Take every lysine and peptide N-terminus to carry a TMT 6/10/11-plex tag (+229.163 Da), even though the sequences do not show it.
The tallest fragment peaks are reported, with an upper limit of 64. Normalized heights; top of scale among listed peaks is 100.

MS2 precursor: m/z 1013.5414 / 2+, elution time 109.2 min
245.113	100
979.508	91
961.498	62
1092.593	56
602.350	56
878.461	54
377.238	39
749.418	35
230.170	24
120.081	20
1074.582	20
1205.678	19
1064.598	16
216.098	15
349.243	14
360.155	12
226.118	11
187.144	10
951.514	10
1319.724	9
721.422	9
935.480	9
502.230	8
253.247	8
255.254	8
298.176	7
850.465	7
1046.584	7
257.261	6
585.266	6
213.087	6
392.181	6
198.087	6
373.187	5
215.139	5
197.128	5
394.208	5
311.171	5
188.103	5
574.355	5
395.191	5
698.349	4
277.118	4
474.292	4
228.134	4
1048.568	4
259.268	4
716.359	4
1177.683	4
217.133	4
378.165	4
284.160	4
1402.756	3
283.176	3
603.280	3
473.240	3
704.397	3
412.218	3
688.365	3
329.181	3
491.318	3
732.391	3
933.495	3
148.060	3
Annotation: 120.081 (F immonium), 148.060 (y_1), 187.144 (internal TL-CO), 188.103 (internal NT-CO), 197.128 (internal TL-H2O), 198.087 (internal NT-H2O), 215.139 (internal TL), 216.098 (internal NT), 226.118 (internal PQ), 228.134 (internal IN), 230.170 (cleaved tag), 245.113 (y_2), 277.118 (internal FE), 311.171 (internal INT-H2O), 329.181 (internal INT), 349.243 (a_1), 360.155 (internal FET-H2O), 373.187 (internal PQF), 377.238 (b_1), 378.165 (internal FET), 392.181 (y_3), 474.292 (b_2), 502.230 (internal PQFE), 574.355 (a_3), 602.350 (b_3), 603.280 (internal PQFET), 716.359 (internal PQFETL), 721.422 (a_4), 732.391 (b_4-NH3), 749.418 (b_4), 850.465 (a_5), 878.461 (b_5), 951.514 (a_6), 961.498 (b_6-H2O), 979.508 (b_6), 1064.598 (a_7), 1074.582 (b_7-H2O), 1092.593 (b_7), 1177.683 (a_8), 1205.678 (b_8), 1319.724 (b_9), 1402.756 (b_10-H2O)
Candidate: FPQFETLINTLTFPE - 0.99
PTMs: only the fixed ones; Formula: C94[13C]4H145N18[15N]O27; Mass error: +1.0 ppm; From protein: DUF985 domain-containing protein (KIW84_040664, A0A9D4X603); Residues: 175-189; Species: Pisum sativum; Precursor neutral mass: 2025.068 Da; Order not fixed by the main ion series: T10-T12

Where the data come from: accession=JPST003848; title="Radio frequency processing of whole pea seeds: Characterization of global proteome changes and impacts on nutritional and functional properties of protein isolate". Derived from Lathyrus oleraceus subsp. oleraceus. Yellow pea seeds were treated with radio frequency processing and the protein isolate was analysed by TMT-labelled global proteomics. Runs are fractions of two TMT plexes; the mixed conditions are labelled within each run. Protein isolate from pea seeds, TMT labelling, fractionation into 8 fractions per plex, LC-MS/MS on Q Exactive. Recorded for this sample: material: seed protein isolate. The proteins had been digested by trypsin. What were the spectra measured on? Q Exactive.